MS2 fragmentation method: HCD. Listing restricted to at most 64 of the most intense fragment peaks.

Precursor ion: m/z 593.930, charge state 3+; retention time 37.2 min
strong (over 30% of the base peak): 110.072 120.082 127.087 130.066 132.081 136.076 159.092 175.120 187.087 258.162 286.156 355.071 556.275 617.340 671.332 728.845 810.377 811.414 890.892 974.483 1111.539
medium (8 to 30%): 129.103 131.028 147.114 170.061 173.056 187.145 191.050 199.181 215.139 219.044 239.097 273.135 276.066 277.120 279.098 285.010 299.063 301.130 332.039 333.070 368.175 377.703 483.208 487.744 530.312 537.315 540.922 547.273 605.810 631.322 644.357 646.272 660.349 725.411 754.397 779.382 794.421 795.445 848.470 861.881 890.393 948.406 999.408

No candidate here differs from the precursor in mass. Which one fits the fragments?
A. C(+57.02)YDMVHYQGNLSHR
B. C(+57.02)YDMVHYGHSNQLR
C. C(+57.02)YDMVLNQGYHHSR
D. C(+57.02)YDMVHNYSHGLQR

Chosen: B (C(+57.02)YDMVHYGHSNQLR).

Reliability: high, 99%
Assignments:
* 110.07 = Imm-H
* 136.08 = Imm-Y
* 175.12 = y1
* 273.14 = int. HY-CO
* 279.10 = int. YD
* 301.13 = int. HY
* 368.18 = int. MVH
* 377.70 = y6++
* 483.21 = int. DMVH
* 487.74 = y8++
* 530.31 = y4
* 547.27 = y9-H2O++
* 556.28 = y9++
* 605.81 = y10++
* 617.34 = y5
* 671.33 = y11++
* 728.85 = y12++
* 754.40 = y6
* 810.38 = y13++
* 811.41 = y7
* 890.39 = precursor++
* 890.89 = precursor++ M+1
* 974.48 = y8
* 1111.54 = y9